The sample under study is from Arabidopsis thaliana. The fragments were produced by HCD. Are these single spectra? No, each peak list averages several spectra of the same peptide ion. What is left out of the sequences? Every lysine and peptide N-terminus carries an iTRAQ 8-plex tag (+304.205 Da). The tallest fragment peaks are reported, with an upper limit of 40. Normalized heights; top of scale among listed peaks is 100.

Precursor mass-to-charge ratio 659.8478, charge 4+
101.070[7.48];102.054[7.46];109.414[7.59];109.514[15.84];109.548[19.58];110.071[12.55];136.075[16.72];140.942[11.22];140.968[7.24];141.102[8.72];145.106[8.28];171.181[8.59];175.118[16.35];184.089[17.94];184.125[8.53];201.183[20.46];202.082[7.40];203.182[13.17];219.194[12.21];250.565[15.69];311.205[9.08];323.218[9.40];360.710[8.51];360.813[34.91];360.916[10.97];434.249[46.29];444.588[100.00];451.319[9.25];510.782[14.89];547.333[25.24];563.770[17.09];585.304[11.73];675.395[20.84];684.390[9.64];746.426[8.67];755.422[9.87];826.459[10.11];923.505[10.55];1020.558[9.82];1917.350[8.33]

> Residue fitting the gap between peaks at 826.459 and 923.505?
The gap comes to 97.046. The residue that fits is proline (P), residue mass 97.053.

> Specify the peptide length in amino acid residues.
22 residues.

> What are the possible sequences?
ELQAEQNNSNLAPPAAVATHTR, probability 0.99

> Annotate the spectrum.
imm(Q) at 101.070; imm(E) at 102.054; imm(H) at 110.071; y1 at 175.118; b1 at 434.249; y10 2+ at 510.782; b2 at 547.333; y5 at 585.304; b3 at 675.395; y6 at 684.390; b4 at 746.426; y7 at 755.422; y8 at 826.459; y9 at 923.505; y10 at 1020.558

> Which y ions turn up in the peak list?
y1, y5, y6, y7, y8, y9 and y10.

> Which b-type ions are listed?
b1, b2, b3 and b4.

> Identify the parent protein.
Probable splicing factor 3A subunit 1 (At1g14650, Q8RXF1), residues 36 to 57.